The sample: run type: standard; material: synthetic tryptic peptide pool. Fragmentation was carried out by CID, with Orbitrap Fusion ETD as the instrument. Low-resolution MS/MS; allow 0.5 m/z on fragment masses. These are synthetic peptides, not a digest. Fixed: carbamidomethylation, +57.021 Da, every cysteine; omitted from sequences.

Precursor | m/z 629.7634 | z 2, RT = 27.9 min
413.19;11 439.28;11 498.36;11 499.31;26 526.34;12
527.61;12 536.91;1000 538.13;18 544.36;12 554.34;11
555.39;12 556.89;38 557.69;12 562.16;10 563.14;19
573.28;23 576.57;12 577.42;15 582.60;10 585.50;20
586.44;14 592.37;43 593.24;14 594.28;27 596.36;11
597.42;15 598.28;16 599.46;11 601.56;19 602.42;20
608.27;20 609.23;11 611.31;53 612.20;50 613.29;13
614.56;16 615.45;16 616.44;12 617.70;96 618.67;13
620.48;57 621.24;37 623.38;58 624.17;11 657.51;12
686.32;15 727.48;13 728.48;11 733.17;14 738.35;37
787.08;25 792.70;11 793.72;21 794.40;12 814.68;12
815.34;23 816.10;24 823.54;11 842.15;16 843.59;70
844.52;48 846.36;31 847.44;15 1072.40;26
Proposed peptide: ADPECCSILHG
Match confidence: 99%
Close rivals: none close
Modified residues: only the fixed ones
Elemental formula: C50H79N15O19S2
Calculated monoisotopic mass: 1257.5118 Da
Error: +0.3 ppm
Matched intensity: 47%
Bonds covered: 4 of 10
Observed mass: 1257.512 Da
Order not fixed by the main ion series: P3-E4, C6-G11
Peak identities:
413.19;11(unassigned) 439.28;11(unassigned) 498.36;11(unassigned) 499.31;26(unassigned) 526.34;12(unassigned)
527.61;12(unassigned) 536.91;1000(y9^2+) 538.13;18(unassigned) 544.36;12(unassigned) 554.34;11(unassigned)
555.39;12(unassigned) 556.89;38(unassigned) 557.69;12(unassigned) 562.16;10(unassigned) 563.14;19(unassigned)
573.28;23(b5) 576.57;12(unassigned) 577.42;15(unassigned) 582.60;10(unassigned) 585.50;20(unassigned)
586.44;14(unassigned) 592.37;43(unassigned) 593.24;14(unassigned) 594.28;27(y10^2+) 596.36;11(unassigned)
597.42;15(unassigned) 598.28;16(unassigned) 599.46;11(unassigned) 601.56;19(unassigned) 602.42;20(unassigned)
608.27;20(unassigned) 609.23;11(unassigned) 611.31;53(unassigned) 612.20;50(unassigned) 613.29;13(unassigned)
614.56;16(unassigned) 615.45;16(unassigned) 616.44;12(unassigned) 617.70;96(unassigned) 618.67;13(unassigned)
620.48;57(unassigned) 621.24;37(unassigned) 623.38;58(unassigned) 624.17;11(unassigned) 657.51;12(unassigned)
686.32;15(unassigned) 727.48;13(unassigned) 728.48;11(unassigned) 733.17;14(unassigned) 738.35;37(unassigned)
787.08;25(unassigned) 792.70;11(unassigned) 793.72;21(unassigned) 794.40;12(unassigned) 814.68;12(unassigned)
815.34;23(unassigned) 816.10;24(unassigned) 823.54;11(unassigned) 842.15;16(unassigned) 843.59;70(unassigned)
844.52;48(unassigned) 846.36;31(y7) 847.44;15(y7 13C) 1072.40;26(y9)